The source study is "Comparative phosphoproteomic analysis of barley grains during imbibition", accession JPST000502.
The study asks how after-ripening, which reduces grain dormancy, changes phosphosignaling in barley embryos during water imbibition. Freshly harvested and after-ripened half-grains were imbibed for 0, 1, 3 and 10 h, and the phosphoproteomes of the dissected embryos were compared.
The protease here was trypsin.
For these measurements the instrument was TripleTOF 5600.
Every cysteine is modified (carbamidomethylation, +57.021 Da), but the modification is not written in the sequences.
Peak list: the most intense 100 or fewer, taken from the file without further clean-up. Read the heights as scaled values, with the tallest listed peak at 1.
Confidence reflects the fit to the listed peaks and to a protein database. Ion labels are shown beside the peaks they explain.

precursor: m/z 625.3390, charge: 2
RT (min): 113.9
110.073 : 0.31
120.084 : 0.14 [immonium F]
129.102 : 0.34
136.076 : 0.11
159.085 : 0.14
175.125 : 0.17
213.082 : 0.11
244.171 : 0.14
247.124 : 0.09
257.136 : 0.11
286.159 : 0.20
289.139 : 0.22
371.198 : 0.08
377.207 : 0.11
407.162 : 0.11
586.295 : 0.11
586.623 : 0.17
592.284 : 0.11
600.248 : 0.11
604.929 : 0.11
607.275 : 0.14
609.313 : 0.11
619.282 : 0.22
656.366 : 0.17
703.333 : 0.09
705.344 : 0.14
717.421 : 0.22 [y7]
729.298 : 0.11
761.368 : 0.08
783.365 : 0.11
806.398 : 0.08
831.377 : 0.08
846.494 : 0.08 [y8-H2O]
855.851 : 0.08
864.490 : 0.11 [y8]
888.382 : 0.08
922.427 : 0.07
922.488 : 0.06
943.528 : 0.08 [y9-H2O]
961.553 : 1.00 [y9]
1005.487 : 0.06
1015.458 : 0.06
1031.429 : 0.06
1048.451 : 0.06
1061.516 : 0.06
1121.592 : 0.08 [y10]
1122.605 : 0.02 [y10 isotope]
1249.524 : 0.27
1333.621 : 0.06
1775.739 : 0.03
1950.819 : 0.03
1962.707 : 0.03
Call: KCPFTGTVAIR (good)
Molecular formula: C55H92N16O15S | Mass error: -1.1 ppm | Observed mass: 1248.663 Da | Stretches of unproven order: T5-R11